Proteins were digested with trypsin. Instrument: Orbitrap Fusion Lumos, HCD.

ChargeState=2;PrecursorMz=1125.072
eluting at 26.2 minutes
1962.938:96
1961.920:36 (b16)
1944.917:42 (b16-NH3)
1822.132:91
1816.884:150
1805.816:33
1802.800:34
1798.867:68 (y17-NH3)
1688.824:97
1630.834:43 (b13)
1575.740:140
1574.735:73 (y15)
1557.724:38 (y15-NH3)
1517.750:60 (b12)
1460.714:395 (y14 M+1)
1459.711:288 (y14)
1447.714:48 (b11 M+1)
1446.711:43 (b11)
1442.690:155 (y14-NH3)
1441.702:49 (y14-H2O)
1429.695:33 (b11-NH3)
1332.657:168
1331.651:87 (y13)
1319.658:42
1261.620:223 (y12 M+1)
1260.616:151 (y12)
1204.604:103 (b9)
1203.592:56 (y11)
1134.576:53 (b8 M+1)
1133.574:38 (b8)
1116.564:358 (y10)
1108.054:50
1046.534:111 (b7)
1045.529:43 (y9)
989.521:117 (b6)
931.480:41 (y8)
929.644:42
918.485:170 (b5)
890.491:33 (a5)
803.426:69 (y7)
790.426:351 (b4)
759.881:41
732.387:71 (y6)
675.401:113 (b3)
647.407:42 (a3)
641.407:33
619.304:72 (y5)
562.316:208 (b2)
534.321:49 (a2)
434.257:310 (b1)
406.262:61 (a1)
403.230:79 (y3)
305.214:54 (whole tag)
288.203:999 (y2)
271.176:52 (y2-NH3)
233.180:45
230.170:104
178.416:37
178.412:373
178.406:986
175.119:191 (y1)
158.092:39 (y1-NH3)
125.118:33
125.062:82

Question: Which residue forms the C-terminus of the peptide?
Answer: Arginine, symbol R.

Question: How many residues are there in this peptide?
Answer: The peptide has 18 residues.

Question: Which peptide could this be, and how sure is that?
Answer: [TMTpro]-EQLDQAGSANQALSEDIR
Certainty: firm, 99%
Next best: none in contention